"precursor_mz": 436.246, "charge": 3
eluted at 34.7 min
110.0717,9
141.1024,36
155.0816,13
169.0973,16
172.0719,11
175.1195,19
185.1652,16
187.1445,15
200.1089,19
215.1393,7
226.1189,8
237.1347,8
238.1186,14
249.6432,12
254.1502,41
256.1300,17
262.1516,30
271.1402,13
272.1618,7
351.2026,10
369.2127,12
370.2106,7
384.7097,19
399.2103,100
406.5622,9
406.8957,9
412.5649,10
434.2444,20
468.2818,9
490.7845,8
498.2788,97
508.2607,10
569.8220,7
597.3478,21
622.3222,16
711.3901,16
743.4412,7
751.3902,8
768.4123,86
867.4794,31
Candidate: APGTLVGNVVHSR (prob. 99%)
Chemical formula: C56H95N19O17 | Calculated monoisotopic mass: 1305.7153 Da | Protein's organism: Homo sapiens
Assignments: 110.0717: imm(H) | 141.1024: a2 | 155.0816: internal PG | 169.0973: b2 | 172.0719: internal GN | 175.1195: y1 | 187.1445: internal TL-CO | 200.1089: y3++ | 215.1393: internal TL | 226.1189: b3 | 237.1347: internal VH | 238.1186: internal PGT-H2O | 249.6432: y4++ | 254.1502: internal GTL-H2O | 256.1300: internal PGT | 262.1516: y2 | 271.1402: internal VGN | 272.1618: internal GTL | 369.2127: internal PGTL | 370.2106: internal VGNV | 384.7097: y7++ | 399.2103: y3 | 412.5649: y12+++ | 434.2444: y8++ | 468.2818: internal PGTLV | 490.7845: y9++ | 498.2788: y4 | 569.8220: y11++ | 597.3478: y5 | 711.3901: y6 | 751.3902: y7-NH3 | 768.4123: y7 | 867.4794: y8

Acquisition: The analysed material came from Homo sapiens. The method of fragmentation was HCD.